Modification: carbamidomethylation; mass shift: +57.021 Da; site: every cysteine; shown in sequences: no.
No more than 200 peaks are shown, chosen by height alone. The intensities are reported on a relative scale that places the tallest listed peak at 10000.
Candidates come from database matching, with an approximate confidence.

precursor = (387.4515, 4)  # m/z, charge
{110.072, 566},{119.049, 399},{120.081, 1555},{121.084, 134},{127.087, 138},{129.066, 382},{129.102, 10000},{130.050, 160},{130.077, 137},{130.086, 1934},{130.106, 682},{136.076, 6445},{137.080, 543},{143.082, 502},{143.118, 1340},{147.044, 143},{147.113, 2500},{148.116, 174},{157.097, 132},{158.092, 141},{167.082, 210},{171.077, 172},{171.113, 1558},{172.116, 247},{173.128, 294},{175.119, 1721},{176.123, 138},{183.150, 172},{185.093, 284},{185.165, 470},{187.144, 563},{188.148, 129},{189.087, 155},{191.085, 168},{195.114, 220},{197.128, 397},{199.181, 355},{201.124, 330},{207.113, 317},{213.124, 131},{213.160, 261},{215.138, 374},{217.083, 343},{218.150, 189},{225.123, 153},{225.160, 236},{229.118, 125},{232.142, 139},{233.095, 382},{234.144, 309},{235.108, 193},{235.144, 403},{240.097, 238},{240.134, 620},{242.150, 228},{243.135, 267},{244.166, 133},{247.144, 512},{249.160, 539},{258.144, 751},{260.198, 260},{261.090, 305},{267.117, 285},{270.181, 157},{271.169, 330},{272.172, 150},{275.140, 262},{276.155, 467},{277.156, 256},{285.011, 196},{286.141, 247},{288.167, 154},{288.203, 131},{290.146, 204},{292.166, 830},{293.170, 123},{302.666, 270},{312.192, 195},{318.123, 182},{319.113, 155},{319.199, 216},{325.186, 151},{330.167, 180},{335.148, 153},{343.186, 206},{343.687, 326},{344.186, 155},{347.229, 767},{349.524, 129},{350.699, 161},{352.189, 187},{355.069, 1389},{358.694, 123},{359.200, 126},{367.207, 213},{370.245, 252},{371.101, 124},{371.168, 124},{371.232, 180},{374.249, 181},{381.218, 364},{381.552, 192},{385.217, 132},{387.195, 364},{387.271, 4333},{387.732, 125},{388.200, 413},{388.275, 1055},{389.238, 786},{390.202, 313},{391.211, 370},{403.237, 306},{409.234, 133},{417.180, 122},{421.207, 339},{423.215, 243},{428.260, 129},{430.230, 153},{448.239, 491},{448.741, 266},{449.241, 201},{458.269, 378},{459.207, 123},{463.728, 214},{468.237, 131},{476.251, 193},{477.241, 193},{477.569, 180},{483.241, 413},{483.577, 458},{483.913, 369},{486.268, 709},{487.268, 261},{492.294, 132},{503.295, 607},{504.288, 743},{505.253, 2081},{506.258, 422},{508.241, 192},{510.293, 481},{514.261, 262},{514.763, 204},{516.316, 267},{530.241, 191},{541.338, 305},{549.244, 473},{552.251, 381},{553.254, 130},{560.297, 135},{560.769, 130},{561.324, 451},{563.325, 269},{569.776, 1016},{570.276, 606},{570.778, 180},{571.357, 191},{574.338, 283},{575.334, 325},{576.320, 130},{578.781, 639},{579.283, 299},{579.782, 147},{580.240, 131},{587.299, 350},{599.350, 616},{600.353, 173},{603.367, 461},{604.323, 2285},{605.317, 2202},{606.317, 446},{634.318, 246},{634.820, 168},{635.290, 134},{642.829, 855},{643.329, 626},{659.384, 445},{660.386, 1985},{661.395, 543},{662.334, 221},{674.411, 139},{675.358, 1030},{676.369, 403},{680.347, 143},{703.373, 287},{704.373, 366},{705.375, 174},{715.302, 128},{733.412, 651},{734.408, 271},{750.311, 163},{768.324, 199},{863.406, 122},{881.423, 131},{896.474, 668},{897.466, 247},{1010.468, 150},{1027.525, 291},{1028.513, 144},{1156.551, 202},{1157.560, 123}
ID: VYKEMYKTDLEK
Match probability: 99%
PTMs: none
Formula: C70H111N15O22S
Precursor mass error: +1.3 ppm
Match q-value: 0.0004
Ions assigned: y1-H2O 129.102 | y1-NH3 130.086 | immonium Y 136.076 | immonium Y iso1 137.080 | y1 147.113 | y1 iso1 148.116 | a2 235.144 | y2-H2O 258.144 | y2 276.155 | internal TDL 330.167 | y6-NH3 2+ 358.694 | y6 2+ 367.207 | y3-H2O 371.232 | y3 389.238 | internal YKE 421.207 | internal TDLE 459.207 | y11 3+ 483.241 | y11 3+ iso1 483.577 | y11 3+ iso2 483.913 | y8-H2O 2+ 505.253 | internal YKTD 508.241 | y8 2+ 514.261 | y8 2+ iso1 514.763 | internal YKEM 552.251 | internal YKEM iso1 553.254 | y9-H2O 2+ 569.776 | y9-H2O 2+ iso1 570.276 | y9-H2O 2+ iso2 570.778 | y9 2+ 578.781 | y9 2+ iso1 579.283 | y9 2+ iso2 579.782 | y5-H2O 587.299 | y5 605.317 | y5 iso1 606.317 | y10-NH3 2+ 634.318 | y10-NH3 2+ iso1 634.820 | y10 2+ 642.829 | y10 2+ iso1 643.329 | y6 733.412 | y7 896.474 | y8-NH3 1010.468 | y8 1027.525 | y9 1156.551 | y9 iso1 1157.560

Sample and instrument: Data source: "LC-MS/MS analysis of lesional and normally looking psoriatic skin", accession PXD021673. The sample was prepared from Homo sapiens. Label-free proteomics of skin biopsies comparing lesional and normally looking (uninvolved) skin of plaque psoriasis patients with skin of healthy volunteers. Each patient gave a paired lesional and uninvolved biopsy; volunteers gave one biopsy each (5 per group). Differentially expressed proteins were examined for metabolic changes and estrogen-responsive proteins. The sample: material: healthy skin; clinical group: healthy volunteer. Peptides were produced with trypsin as the protease. How were the spectra acquired? On Q Exactive, using HCD.